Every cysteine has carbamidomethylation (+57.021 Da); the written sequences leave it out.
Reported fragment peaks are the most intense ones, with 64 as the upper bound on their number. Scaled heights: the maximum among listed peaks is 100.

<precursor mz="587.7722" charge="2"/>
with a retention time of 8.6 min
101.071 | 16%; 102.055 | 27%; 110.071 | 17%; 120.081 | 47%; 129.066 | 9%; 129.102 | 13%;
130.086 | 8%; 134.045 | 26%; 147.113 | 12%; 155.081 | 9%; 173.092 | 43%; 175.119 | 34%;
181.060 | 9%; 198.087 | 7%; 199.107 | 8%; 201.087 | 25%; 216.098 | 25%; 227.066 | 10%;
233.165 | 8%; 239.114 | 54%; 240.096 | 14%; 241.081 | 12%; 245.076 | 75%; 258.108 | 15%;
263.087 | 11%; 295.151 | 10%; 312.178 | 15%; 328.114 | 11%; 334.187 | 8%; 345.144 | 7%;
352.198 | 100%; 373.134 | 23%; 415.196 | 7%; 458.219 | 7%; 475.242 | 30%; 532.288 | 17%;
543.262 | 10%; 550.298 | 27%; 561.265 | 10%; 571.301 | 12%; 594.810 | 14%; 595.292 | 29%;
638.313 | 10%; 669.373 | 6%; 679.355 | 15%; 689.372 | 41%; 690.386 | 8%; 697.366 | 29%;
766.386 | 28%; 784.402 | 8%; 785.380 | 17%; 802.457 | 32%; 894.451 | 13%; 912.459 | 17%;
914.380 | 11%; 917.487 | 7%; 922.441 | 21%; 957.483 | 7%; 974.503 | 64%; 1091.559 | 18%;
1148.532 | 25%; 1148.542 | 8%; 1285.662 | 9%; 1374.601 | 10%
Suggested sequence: THLPTFSQED
P(correct): 99%
Could also be: none in contention
Modified residues: none
Elemental formula: C51H75N13O19
Monoisotopic mass: 1173.5302 Da
Precursor mass error: -0.3 ppm
Bond coverage: 7 of 9
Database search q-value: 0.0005
Measured neutral mass: 1173.530 Da
Peaks accounted for:
y1 134.045
y2 263.087
b2 239.114
b3 352.198
b5 550.298
b6 697.366
b7 784.402
b8 912.459
y2-H2O 245.076
y3-H2O 373.134
b3-H2O 334.187
b5-H2O 532.288
b6-H2O 679.355
b7-H2O 766.386
b8-H2O 894.451
a6 669.373
int(SQ-H2O) 198.087
int(PT) 199.107
int(SQ) 216.098
int(QE-H2O) 240.096
int(QE) 258.108
int(PTFSQ) 561.265
immonium Q 101.071
immonium E 102.055
immonium H 110.071
immonium F 120.081

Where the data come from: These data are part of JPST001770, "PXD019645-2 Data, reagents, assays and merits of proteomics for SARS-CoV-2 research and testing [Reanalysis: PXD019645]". The study provides deep-scale proteomes of cell lines used in SARS-CoV-2 research (Calu-3, Caco-2, ACE2-transfected A549 and Vero E6) and follows proteome changes in Vero E6 cells on viral infection. It also builds spectral libraries for DIA and PRM assays of SARS-CoV-2 proteins. Proteins were proteolysed with trypsin. Data were collected on Orbitrap Fusion Lumos.